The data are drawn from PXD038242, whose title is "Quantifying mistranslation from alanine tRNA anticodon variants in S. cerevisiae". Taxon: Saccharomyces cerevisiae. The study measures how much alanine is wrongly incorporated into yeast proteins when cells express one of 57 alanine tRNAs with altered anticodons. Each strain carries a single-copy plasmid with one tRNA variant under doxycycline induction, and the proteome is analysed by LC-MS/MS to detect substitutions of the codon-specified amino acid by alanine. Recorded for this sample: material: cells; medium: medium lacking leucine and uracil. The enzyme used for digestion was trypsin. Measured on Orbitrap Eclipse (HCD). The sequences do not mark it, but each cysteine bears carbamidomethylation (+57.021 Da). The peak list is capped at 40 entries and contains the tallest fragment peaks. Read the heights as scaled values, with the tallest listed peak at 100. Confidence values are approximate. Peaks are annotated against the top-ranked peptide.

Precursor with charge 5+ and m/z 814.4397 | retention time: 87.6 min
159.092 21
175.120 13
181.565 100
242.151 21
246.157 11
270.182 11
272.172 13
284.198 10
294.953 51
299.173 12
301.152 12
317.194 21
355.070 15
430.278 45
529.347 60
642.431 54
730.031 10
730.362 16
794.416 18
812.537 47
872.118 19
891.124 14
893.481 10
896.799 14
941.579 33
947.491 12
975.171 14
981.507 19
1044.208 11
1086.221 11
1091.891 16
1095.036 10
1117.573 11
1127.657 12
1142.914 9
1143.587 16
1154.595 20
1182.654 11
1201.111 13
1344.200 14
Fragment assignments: nothing assigned
Peptide candidates: unidentified
Observed mass: 4067.162 Da